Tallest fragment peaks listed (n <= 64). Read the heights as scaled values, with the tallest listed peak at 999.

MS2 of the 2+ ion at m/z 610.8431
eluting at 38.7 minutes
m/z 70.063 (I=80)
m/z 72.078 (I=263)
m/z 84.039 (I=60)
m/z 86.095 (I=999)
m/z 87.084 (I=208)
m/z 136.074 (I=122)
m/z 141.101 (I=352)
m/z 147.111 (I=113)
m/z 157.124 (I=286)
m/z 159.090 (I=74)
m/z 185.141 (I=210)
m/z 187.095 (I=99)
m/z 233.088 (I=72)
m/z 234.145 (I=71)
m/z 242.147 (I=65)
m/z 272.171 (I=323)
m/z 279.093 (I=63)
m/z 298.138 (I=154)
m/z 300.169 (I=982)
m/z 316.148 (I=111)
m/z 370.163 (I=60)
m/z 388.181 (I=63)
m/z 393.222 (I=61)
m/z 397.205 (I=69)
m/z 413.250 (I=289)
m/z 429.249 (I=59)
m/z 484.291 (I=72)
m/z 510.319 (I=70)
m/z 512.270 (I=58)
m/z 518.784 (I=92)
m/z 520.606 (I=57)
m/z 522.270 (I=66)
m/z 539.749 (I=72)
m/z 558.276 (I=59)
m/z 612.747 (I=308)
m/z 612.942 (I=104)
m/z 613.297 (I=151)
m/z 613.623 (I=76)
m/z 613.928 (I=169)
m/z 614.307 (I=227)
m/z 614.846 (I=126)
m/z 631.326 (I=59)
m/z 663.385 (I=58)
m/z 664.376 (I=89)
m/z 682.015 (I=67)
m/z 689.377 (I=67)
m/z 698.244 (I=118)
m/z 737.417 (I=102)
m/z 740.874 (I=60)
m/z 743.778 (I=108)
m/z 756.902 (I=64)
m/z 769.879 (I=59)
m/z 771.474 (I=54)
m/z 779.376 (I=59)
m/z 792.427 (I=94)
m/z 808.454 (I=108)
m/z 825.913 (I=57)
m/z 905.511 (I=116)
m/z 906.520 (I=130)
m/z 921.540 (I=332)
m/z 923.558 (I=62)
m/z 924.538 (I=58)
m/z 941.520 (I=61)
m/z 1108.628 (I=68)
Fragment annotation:
mz,ion
147.111,y1 +K
234.145,y2 +S
397.205,y3 +Y
737.417,y7
808.454,y8 +A
921.540,y9 +L
300.169,b2 +IW
413.250,b3 +L
484.291,b4 +A
272.171,a2
242.147,internal LAG
86.095,imm L/I
136.074,imm Y
159.090,imm W
Putative peptide: IWLAGLGIYSK
ID confidence: very likely, 90%
PTMs: none | Precursor error: -20.3 ppm | Cleavages seen: 6 of 10 | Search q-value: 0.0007 | Protein: Polyhydroxyalkanoate granule-associated protein GA2 (PP_5007, Q88D21) | Location: 25-35 | Residues the ladder does not order: I1-W2, G5-I8
Apparently also in the isolation window: DSILEAAFGGIK (2+), giving b3 316.148, b5 558.276, y7 663.385, y8 792.427, y9 905.511

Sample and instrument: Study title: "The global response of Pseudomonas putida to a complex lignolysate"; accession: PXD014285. Biological source: Pseudomonas putida KT2440. Recorded for this sample: strain: KT2440; material: cell pellet; time: 10 hours. Enzyme: trypsin. The spectra were recorded on 6550 iFunnel Q-TOF LC/MS.